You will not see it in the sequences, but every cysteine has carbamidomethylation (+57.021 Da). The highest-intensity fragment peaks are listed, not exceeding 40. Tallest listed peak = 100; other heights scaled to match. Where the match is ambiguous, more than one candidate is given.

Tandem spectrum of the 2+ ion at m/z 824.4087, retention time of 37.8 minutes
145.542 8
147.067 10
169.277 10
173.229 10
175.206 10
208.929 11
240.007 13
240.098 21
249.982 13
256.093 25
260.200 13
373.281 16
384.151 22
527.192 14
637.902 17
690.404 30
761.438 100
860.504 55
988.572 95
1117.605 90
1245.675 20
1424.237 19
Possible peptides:
1. DGTQQEGAVASTELLK selected as M+1	0.55
2. DGTQ[+0.9840]QEGAVASTELLK	0.20
3. DGTQQ[+0.9840]EGAVASTELLK	0.15
Protein's organism: Homo sapiens
Peak identities (top candidate):
| m/z | ion |
|---|---|
| 256.093 | b3-18 |
| 260.200 | y2 |
| 373.281 | y3 |
| 384.151 | b4-18 |
| 690.404 | y6 |
| 761.438 | y7 |
| 860.504 | y8 |
| 988.572 | y10 |
| 1117.605 | y11 |
| 1245.675 | y12 |

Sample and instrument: The origin of the sample is Homo sapiens. The sample was digested using trypsin. Fragmentation was carried out by HCD.